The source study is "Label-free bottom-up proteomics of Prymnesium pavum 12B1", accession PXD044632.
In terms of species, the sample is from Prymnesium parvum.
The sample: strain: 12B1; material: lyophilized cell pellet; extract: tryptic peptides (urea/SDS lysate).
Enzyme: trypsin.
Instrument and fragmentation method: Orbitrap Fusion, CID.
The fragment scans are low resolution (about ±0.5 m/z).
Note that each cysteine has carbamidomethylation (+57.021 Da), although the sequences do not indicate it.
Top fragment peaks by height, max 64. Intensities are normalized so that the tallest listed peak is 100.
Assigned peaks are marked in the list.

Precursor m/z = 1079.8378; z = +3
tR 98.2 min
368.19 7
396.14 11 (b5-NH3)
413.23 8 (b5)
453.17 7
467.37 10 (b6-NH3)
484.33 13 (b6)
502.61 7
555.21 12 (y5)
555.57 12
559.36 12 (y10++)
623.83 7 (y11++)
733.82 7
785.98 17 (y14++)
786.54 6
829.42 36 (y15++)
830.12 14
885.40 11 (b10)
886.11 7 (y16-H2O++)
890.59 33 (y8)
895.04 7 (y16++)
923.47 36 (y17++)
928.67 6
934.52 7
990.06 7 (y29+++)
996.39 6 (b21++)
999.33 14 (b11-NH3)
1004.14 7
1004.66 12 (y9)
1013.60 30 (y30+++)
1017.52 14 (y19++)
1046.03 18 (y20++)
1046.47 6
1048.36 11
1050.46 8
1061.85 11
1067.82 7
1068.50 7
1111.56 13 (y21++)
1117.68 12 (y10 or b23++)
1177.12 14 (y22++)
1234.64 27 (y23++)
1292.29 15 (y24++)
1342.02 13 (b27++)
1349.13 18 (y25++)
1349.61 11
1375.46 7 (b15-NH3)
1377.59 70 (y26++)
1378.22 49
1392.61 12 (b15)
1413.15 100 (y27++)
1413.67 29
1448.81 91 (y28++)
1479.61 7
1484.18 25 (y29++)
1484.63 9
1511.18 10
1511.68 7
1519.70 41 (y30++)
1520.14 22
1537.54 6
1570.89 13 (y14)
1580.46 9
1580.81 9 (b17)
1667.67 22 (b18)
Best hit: AQAAAAGNDDMMGGMGMSPNLEINPTHPVVLK, high
Modified residues: none; Elemental formula: C135H221N39O45S4; Share of listed intensity explained: 74%; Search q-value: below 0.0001